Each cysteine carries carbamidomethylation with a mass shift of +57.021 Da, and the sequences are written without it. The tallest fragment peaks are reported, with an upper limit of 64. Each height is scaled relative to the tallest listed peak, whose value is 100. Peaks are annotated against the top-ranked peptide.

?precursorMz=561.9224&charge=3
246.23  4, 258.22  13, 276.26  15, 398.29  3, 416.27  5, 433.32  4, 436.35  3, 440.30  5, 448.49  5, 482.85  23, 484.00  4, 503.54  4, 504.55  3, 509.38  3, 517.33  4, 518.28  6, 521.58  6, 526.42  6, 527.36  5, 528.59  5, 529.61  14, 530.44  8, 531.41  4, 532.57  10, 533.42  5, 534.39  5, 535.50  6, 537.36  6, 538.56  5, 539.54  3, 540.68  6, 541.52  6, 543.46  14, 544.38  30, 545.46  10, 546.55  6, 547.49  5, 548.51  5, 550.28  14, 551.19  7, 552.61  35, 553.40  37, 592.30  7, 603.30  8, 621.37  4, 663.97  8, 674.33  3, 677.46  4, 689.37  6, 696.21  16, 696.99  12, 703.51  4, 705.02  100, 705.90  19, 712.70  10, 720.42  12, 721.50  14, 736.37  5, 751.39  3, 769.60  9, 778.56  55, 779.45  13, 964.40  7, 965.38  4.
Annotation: 276.26: y2 +EK; 621.37: y5 +TED; 736.37: y6 +D; 964.40: y8 +PM; 482.85: y8(2+); 663.97: y11(2+) +AYK; 721.50: y12(2+) +D; 778.56: y13(2+) +N; 592.30: b5; 720.42: b6 +K; 532.57: b9(2+) +PMD; 705.02: b12(2+) +TED; 258.22: y2-H2O; 603.30: y5-H2O; 696.21: b12-H2O(2+) or b12-NH3(2+); 769.60: b13(2+) or y13-H2O(2+); 965.38: y8+i
Sequences that fit: {"KNDAYKPMDTEDEK": "high, 99%"}
PTMs: none
Chemical formula: C70H110N18O28S
Calculated mass: 1682.7458 Da
Backbone bonds with an ion: 8 of 13
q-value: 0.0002
Measured neutral mass: 1682.745 Da
Order not fixed by the main ion series: A4-Y5, P7-M8, T10-D12, E13-K14

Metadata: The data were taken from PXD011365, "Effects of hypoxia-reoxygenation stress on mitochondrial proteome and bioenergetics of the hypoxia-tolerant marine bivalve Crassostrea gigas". This sample is of Magallana gigas origin. Recorded for this sample: material: gill mitochondria; extract: phosphoprotein-enriched mitochondrial proteins. Proteins were digested with trypsin. Fragment masses are of low resolution, good to about 0.5 m/z.